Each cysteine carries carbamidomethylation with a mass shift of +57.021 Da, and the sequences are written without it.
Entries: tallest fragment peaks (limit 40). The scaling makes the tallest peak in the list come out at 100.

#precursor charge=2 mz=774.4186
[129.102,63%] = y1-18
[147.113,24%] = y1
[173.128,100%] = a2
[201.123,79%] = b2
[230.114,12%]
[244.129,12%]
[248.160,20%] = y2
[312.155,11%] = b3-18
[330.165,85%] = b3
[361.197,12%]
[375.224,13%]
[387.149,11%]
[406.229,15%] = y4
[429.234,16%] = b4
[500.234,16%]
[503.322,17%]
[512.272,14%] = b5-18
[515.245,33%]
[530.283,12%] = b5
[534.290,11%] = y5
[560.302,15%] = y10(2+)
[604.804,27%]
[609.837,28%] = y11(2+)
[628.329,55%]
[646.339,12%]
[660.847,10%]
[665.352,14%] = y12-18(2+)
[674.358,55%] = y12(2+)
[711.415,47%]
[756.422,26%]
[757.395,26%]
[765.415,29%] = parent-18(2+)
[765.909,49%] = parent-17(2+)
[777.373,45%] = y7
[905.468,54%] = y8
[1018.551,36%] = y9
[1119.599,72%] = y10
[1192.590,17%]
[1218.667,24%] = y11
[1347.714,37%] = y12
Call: TVEVTLKNEQGTTK
Reliability: 0.99
PTMs: none
Formula: C65H114N18O25
Monoisotopic mass: 1546.8203 Da
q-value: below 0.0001

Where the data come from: The proteins were cleaved with trypsin. Instrument: Orbitrap Exploris 480; fragmentation: HCD.